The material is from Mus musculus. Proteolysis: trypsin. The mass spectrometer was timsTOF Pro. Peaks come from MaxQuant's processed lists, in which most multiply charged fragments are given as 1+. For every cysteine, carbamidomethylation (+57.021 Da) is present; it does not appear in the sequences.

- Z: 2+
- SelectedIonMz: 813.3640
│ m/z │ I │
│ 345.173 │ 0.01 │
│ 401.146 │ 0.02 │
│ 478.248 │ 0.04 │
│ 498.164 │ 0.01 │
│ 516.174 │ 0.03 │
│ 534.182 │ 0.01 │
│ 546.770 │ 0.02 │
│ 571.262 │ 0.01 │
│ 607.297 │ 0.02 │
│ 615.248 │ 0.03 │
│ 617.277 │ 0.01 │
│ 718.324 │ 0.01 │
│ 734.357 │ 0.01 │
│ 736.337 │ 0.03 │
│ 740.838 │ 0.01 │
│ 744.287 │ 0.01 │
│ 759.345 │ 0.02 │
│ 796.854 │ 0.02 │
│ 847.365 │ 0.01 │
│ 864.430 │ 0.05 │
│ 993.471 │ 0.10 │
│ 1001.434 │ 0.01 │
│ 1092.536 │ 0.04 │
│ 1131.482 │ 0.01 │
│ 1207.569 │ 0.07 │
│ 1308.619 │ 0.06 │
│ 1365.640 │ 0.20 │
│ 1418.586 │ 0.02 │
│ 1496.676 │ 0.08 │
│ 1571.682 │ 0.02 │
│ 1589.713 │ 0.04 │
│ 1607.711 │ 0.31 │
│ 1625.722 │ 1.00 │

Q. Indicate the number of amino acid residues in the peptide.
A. The peptide is 14 residues long.

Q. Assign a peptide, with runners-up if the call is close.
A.
#1 EMGTDVEKEETETK, probability 0.99

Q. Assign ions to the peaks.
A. 401.15: b4-H2O; 478.25: y4; 516.17: b5-H2O; 534.18: b5; 546.77: y9(2+); 607.30: y5; 615.25: b6-H2O; 718.32: y6-H2O; 736.34: y6; 744.29: b7-H2O; 864.43: y7; 993.47: y8; 1001.43: b9-H2O; 1092.54: y9; 1207.57: y10; 1308.62: y11; 1365.64: y12; 1496.68: y13; 1625.72: prec

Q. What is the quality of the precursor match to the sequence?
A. Since the calculated m/z is 813.3642, the error works out to -0.2 ppm.

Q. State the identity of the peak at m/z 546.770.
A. The signal at m/z 546.770 is annotated y9(2+): the last 9 residues (VEKEETETK), charge 2+.